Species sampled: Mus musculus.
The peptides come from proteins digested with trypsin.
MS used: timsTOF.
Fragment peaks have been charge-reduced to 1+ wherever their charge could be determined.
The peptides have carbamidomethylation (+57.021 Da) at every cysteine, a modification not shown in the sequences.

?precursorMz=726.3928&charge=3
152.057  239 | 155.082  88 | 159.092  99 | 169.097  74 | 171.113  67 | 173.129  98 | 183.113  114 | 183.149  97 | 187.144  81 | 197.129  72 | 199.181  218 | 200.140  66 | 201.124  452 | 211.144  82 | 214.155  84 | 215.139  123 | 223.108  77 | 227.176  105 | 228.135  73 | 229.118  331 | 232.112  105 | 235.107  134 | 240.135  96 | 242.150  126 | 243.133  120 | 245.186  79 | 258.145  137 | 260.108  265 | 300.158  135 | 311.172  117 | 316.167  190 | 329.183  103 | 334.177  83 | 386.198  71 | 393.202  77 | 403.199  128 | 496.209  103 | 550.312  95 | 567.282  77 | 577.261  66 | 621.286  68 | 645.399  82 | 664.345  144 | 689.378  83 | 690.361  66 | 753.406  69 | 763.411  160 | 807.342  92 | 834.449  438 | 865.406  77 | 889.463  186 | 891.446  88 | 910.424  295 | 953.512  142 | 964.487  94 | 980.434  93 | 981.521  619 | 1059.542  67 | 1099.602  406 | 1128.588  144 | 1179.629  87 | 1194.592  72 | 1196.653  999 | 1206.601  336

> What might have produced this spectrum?
DLALNHVAFPPLEDKLEQK, probability 99%

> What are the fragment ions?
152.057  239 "unassigned" | 155.082  88 "unassigned" | 159.092  99 "unassigned" | 169.097  74 "unassigned" | 171.113  67 "internal VA" | 173.129  98 "unassigned" | 183.113  114 "unassigned" | 183.149  97 "internal PL-CO" | 187.144  81 "unassigned" | 197.129  72 "unassigned" | 199.181  218 "unassigned" | 200.140  66 "internal LN-CO" | 201.124  452 "a2" | 211.144  82 "internal PL" | 214.155  84 "unassigned" | 215.139  123 "internal LE-CO" | 223.108  77 "unassigned" | 227.176  105 "unassigned" | 228.135  73 "internal LN" | 229.118  331 "b2" | 232.112  105 "unassigned" | 235.107  134 "unassigned" | 240.135  96 "unassigned" | 242.150  126 "unassigned" | 243.133  120 "internal LE" | 245.186  79 "unassigned" | 258.145  137 "y2-NH3" | 260.108  265 "unassigned" | 300.158  135 "b3" | 311.172  117 "unassigned" | 316.167  190 "internal AFP" | 329.183  103 "unassigned" | 334.177  83 "unassigned" | 386.198  71 "y3-H2O" | 393.202  77 "unassigned" | 403.199  128 "unassigned" | 496.209  103 "unassigned" | 550.312  95 "y9++" | 567.282  77 "unassigned" | 577.261  66 "unassigned" | 621.286  68 "unassigned" | 645.399  82 "y5" | 664.345  144 "b6" | 689.378  83 "unassigned" | 690.361  66 "unassigned" | 753.406  69 "unassigned" | 763.411  160 "b7" | 807.342  92 "unassigned" | 834.449  438 "b8" | 865.406  77 "unassigned" | 889.463  186 "y7" | 891.446  88 "unassigned" | 910.424  295 "unassigned" | 953.512  142 "unassigned" | 964.487  94 "b9-NH3" | 980.434  93 "unassigned" | 981.521  619 "b9" | 1059.542  67 "unassigned" | 1099.602  406 "y9" | 1128.588  144 "unassigned" | 1179.629  87 "y10-NH3" | 1194.592  72 "unassigned" | 1196.653  999 "y10" | 1206.601  336 "unassigned"

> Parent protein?
Signal recognition particle subunit SRP68 (Srp68, Q8BMA6), residues 590 to 608.

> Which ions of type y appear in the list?
y5, y7, y9 and y10.

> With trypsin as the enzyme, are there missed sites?
The chain stayed uncut after K15, which makes 1.

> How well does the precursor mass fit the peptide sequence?
The calculated m/z equals 726.3915; accordingly, the error equals +1.7 ppm.